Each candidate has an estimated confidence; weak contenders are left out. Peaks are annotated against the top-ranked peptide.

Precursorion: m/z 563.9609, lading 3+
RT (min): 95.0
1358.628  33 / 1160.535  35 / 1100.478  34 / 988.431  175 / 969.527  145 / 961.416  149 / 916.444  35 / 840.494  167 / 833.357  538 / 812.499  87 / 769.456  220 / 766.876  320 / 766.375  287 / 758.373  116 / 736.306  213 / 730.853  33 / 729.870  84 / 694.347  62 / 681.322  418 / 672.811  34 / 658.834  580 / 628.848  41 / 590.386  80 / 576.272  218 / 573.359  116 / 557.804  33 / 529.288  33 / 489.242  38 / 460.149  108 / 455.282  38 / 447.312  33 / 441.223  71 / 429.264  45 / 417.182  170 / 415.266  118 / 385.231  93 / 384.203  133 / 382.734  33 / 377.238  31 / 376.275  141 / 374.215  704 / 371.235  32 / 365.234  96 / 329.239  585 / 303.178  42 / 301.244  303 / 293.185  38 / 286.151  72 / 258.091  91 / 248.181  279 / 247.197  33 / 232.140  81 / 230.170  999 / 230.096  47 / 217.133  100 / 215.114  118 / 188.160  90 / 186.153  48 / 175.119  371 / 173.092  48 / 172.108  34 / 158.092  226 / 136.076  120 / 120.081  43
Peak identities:
mz,ion
175.119,y1
232.140,y2
303.178,y3
374.215,y4
489.242,y5
576.272,y6
736.306,y7
833.357,y8
417.182,y8^2
961.416,y10
681.322,y13^2
329.239,b1
573.359,b3
365.234,b4^2
429.264,b6^2
557.804,b8^2
658.834,b10^2
694.347,b11^2
729.870,b12^2
158.092,y1-NH3
215.114,y2-NH3
286.151,y3-NH3
672.811,y13-NH3^2
769.456,b5-NH3
385.231,b5-NH3^2
840.494,b6-NH3
301.244,a1
230.096,int PC(+57.02)-CO
258.091,int PC(+57.02)
460.149,int PC(+57.02)SD
529.288,int PFRGA
120.081,imm. F
230.170,cleaved tag
Best match: (+229.16)-VPFRGAPC(+57.02)SDAAGR
Probability: 99%
Mods: a TMT 6/10/11-plex tag on the N-terminus and carbamidomethylation on C8
Theoretical neutral mass: 1688.8620 Da
Error: -0.6 ppm
Intensity explained: 71%
Precursor neutral mass: 1688.861 Da
Residues whose order the peaks leave open: P2-F3, G5-A6

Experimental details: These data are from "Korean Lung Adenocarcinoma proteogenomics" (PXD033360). The analysed material came from Homo sapiens. The sample: material: lung tissue; clinical group: never-smoker lung adenocarcinoma without EGFR or ALK alteration; extract: tryptic peptides, high-pH reversed-phase fraction, global proteome; fraction: 5. enzyme=trypsin. These are HCD spectra acquired on Q Exactive.